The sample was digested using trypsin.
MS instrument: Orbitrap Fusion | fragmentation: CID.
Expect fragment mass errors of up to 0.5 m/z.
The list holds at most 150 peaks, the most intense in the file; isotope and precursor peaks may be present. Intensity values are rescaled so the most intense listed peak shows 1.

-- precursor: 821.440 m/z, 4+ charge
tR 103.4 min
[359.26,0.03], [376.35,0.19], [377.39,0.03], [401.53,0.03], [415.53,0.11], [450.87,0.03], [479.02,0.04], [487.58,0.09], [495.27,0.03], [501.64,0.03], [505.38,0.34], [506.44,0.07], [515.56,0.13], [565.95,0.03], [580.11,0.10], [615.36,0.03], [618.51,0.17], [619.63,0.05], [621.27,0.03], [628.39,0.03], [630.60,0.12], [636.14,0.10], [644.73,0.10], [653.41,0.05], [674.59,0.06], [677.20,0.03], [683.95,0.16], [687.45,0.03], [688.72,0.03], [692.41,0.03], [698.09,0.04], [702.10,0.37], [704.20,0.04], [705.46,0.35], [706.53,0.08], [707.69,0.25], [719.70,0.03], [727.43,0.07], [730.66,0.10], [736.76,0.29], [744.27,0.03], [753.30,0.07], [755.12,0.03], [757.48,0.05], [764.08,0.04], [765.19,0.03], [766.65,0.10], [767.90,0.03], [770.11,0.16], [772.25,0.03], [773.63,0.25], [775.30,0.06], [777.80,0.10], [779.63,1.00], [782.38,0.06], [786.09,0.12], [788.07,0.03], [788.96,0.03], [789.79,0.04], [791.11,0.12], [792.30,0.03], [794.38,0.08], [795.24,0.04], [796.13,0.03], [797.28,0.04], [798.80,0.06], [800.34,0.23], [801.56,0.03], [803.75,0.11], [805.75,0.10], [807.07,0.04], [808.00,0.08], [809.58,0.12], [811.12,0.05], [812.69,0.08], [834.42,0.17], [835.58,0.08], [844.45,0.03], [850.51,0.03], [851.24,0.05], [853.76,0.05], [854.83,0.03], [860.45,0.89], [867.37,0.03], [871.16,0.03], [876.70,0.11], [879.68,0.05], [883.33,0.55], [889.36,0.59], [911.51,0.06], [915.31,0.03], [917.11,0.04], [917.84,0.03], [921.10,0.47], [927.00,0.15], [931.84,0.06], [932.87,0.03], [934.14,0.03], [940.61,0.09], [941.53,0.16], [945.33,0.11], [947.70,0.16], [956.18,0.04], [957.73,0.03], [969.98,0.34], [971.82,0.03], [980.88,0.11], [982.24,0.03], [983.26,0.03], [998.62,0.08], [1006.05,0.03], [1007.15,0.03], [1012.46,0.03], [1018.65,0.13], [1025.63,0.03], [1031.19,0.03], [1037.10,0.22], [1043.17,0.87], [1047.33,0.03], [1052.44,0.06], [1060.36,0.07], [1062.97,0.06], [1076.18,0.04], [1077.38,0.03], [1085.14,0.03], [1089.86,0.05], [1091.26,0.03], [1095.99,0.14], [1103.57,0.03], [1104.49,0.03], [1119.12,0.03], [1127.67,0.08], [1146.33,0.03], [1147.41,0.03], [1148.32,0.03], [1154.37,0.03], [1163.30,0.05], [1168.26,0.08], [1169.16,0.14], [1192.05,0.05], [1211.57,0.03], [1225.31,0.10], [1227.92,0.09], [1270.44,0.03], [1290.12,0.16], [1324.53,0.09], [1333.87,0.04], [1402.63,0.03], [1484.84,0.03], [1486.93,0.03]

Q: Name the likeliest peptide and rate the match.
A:
1) (+229.16)-IK(+229.16)EAEEEDEK(+229.16)C(+57.02)ASELESLEK(+229.16) (confidence 0.99)

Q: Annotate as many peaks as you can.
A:
| m/z | ion |
|---|---|
| 376.35 | y1+ +K(+229.16) |
| 505.38 | y2+ +E |
| 618.51 | y3+ +L |
| 705.46 | y4+ +S |
| 834.42 | y5+ +E |
| 947.70 | y6+ +L |
| 876.70 | y11++ |
| 998.62 | y13++ +DE |
| 1127.67 | y15++ +EE |
| 1227.92 | y17++ +AE |
| 415.53 | b3++ +(+229.16)-IK(+229.16)E |
| 515.56 | b5++ +AE |
| 580.11 | b6++ +E |
| 702.10 | b8++ +ED |
| 766.65 | b9++ +E |
| 945.33 | b10++ +K(+229.16) |
| 630.60 | b10+++ |
| 683.95 | b11+++ +C(+57.02) |
| 707.69 | b12+++ +A |
| 736.76 | b13+++ +S |
| 779.63 | b14+++ +E |
| 1225.31 | b15++ +L |
| 1290.12 | b16++ +E |
| 860.45 | b16+++ |
| 889.36 | b17+++ +S |
| 927.00 | b18+++ +L |
| 969.98 | b19+++ +E |
| 687.45 | y4-H2O+ |
| 377.39 | y1+ iso1 |
| 506.44 | y2+ iso1 |
| 619.63 | y3+ iso1 |
| 706.53 | y4+ iso1 |
| 835.58 | y5+ iso1 |

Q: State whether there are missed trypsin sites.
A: 2 altogether: after K2 and K10.

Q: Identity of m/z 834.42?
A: The ion y5+ accounts for m/z 834.42: the last 5 residues (ESLEK), charge 1+.

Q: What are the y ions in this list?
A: y1, y2, y3, y4, y5, y6, y11, y13, y15 and y17.

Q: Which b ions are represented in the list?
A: b3, b5, b6, b8, b9, b10, b11, b12, b13, b14, b15, b16, b17, b18 and b19.